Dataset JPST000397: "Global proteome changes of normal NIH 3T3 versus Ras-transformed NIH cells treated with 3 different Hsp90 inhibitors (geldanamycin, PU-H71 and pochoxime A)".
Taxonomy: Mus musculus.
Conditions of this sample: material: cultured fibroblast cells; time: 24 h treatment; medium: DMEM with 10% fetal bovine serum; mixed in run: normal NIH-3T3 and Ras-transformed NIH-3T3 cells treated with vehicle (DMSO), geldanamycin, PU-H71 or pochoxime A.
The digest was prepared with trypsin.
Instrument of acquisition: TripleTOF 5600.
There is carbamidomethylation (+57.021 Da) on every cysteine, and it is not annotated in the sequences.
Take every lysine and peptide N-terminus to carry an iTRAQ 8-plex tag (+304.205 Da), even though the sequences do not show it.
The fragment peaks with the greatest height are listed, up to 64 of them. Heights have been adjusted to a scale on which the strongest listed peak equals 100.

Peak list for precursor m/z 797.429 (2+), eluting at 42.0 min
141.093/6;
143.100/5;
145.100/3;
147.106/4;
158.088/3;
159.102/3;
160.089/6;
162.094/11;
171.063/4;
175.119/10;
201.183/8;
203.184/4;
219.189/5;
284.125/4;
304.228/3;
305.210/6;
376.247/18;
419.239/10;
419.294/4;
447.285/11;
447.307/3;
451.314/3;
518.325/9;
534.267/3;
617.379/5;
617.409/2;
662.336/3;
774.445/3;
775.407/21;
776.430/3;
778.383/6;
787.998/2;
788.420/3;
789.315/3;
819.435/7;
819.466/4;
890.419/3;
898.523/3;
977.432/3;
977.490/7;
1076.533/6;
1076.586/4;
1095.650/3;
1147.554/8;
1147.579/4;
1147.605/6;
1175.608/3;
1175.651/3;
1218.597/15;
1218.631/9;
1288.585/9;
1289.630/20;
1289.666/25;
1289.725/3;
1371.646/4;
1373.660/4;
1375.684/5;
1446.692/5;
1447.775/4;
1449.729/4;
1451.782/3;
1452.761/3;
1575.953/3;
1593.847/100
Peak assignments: y1 +R 175.12, y3 +LM 419.24, y4 +D 534.27, y5 +Q 662.34, y6 +I 775.41, y8 +SD 977.49, y9 +V 1076.53, y10 +A 1147.58, y11 +A 1218.63, b1 +A 376.25, b2 +A 447.29, b3 +A 518.33, b6 +VSD 819.47, b9 +IQD 1175.61, a2 419.29, prec-H2O(2+) 788.42, prec 1593.85, whole tag 305.21
First choice: AAAVSDIQDLMR (prob. 99%)
PTMs: only the fixed ones
Molecular formula: C60[13C]7H116N19[15N]O22S
Backbone bonds with an ion: 9 of 11
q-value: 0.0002
From protein: 26S proteasome non-ATPase regulatory subunit 9 (Psmd9, Q9CR00)
Organism: Mus musculus